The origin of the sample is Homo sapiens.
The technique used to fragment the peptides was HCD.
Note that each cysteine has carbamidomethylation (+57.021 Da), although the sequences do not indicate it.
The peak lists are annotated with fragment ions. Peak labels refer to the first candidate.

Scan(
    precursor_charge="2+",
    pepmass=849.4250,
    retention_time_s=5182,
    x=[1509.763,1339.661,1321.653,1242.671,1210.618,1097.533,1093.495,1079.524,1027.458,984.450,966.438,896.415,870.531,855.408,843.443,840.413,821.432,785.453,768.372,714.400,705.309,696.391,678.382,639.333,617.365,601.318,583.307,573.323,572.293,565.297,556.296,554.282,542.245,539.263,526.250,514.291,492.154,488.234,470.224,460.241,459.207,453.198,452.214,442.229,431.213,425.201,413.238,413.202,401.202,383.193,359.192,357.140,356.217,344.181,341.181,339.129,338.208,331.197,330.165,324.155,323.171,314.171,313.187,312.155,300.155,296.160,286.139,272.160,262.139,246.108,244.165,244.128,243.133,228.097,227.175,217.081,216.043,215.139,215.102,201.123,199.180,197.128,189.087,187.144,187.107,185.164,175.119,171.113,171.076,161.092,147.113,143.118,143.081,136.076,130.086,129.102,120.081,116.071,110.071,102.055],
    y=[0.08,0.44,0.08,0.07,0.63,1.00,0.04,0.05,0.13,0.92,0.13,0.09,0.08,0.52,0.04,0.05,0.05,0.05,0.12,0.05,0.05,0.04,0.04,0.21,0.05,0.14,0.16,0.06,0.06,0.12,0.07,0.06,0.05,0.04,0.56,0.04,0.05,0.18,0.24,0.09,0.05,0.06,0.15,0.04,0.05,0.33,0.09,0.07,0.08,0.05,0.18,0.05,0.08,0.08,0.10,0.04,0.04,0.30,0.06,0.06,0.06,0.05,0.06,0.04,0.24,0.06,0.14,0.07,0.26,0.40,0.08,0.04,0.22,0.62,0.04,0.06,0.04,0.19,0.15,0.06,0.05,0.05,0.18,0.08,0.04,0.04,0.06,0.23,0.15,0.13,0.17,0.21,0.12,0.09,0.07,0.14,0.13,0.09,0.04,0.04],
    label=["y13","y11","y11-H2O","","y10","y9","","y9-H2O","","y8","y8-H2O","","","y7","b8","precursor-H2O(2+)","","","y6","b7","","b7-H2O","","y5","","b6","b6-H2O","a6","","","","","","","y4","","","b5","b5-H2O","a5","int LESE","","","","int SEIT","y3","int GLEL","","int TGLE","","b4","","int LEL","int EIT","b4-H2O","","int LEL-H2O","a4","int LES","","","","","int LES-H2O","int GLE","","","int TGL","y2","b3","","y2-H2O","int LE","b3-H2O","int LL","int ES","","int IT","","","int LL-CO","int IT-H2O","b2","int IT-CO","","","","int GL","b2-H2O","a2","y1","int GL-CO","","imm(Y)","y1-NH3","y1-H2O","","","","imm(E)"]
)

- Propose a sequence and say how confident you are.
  {"STGLELLESEITYDK": 0.99}

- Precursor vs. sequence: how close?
  m/z calculated: 849.4276. Resulting error: -3.1 ppm.

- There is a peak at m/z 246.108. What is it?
  The ion at m/z 246.108 is b3, corresponding to the first 3 residues (STG), charge 1+.

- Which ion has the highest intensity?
  The peak at m/z 1097.533 is the ion y9, which here means the last 9 residues (LESEITYDK), charge 1+.